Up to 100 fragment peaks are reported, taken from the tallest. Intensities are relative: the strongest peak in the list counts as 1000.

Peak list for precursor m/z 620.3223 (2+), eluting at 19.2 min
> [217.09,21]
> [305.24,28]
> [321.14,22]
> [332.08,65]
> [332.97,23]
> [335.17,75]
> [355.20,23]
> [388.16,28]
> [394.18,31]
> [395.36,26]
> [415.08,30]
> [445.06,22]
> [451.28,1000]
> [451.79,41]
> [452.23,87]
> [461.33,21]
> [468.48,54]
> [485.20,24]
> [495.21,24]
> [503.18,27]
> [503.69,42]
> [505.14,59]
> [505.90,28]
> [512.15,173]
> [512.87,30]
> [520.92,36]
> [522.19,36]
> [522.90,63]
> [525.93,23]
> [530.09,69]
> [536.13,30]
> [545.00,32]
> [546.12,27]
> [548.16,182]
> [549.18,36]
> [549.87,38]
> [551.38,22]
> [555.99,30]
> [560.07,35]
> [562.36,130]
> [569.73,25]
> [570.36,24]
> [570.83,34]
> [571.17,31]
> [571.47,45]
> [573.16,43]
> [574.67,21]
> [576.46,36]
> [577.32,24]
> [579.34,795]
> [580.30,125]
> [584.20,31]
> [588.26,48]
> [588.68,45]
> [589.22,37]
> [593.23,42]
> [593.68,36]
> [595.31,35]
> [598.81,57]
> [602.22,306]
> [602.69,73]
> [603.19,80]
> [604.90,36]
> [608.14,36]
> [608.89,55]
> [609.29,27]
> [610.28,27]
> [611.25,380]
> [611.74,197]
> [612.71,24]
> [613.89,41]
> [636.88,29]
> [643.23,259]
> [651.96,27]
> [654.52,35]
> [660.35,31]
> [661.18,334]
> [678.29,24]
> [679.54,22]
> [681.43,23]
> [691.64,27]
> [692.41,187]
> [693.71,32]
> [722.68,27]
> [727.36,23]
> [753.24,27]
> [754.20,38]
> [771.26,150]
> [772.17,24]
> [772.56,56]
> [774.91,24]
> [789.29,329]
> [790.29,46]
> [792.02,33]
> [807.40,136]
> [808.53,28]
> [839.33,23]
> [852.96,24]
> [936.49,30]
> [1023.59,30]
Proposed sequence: TDSEDLQK[TMTpro], 99%
Formula: C45[13C]7H87N11[15N]2O21
Precursor mass error: -1.2 ppm
Bonds covered: 6 of 7
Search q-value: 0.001
Precursor neutral mass: 1238.630 Da
Residues the ladder does not order: T1-D2
Ion assignments: [(451.28, "y1"), (579.34, "y2"), (692.41, "y3"), (807.40, "y4"), (936.49, "y5"), (1023.59, "y6"), (512.15, "y6^2"), (217.09, "b2"), (548.16, "b5"), (661.18, "b6"), (789.29, "b7"), (562.36, "y2-NH3"), (415.08, "b4-H2O"), (643.23, "b6-H2O"), (771.26, "b7-H2O"), (611.25, "precursor-H2O^2"), (549.18, "b5 isotope"), (580.30, "y2 isotope"), (790.29, "b7 isotope"), (808.53, "y4 isotope")]

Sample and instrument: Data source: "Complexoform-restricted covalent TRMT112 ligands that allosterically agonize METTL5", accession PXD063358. Biological source: Homo sapiens. Recorded for this sample: strain: Ramos; material: cells; extract: streptavidin enrichment of probe-labelled proteins (protein-directed ABPP); method: TMT multiplex, MS3, Orbitrap; multiplexed conditions: DMSO or competitors FWG-1A, FWG-1B, FWG-2A, FWG-2B (50 µM, 3 h) followed by alkyne probes FWG-3A, FWG-3B, FWG-4A, FWG-4B (10 µM, 1 h); fraction: 01. Proteins were cut into peptides with trypsin. Precursors were fragmented using CID. Fragments were measured at unit resolution, so match them within 0.5 m/z.